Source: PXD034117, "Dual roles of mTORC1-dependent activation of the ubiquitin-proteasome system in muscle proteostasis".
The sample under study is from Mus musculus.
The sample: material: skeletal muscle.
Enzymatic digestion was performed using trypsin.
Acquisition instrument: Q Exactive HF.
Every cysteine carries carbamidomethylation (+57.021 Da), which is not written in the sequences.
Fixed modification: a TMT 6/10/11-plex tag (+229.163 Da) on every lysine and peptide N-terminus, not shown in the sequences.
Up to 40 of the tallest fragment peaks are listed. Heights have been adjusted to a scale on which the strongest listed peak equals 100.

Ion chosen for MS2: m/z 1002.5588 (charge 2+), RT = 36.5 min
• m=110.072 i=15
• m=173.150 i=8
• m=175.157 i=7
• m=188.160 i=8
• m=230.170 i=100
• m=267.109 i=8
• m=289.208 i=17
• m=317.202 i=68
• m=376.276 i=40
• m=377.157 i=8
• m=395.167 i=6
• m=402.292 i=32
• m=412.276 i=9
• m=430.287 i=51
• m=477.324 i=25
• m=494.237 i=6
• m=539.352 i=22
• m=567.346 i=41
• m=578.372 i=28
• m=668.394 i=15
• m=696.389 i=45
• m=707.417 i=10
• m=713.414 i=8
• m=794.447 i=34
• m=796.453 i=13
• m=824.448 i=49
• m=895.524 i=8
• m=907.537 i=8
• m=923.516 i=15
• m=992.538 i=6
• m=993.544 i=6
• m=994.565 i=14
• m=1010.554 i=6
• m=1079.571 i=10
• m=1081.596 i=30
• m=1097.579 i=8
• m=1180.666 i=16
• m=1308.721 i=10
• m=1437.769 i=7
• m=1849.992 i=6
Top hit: SIHEQVSSISETTK (99%)
PTMs: only the fixed ones
Chemical formula: C80[13C]8H148N20[15N]2O30
Precursor error: +4.5 ppm
Matched intensity: 96%
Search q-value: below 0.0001
Protein: Titin (Ttn, A2ASS6)
Observed mass: 2003.103 Da
Order taken from the database: none
Ions assigned: 376.276 [y1], 477.324 [y2], 578.372 [y3], 707.417 [y4], 794.447 [y5], 907.537 [y6], 994.565 [y7], 1081.596 [y8], 1180.666 [y9], 1308.721 [y10], 1437.769 [y11], 317.202 [b1], 430.287 [b2], 567.346 [b3], 696.389 [b4], 824.448 [b5], 923.516 [b6], 1010.554 [b7], 1097.579 [b8], 412.276 [b2-H2O], 992.538 [b7-H2O], 1079.571 [b8-H2O], 289.208 [a1], 402.292 [a2], 539.352 [a3], 668.394 [a4], 796.453 [a5], 895.524 [a6], 993.544 [p-H2O++], 267.109 [internal-HE], 377.157 [internal-HEQ-H2O], 395.167 [internal-HEQ], 494.237 [internal-HEQV], 110.072 [imm H], 230.170 [whole tag]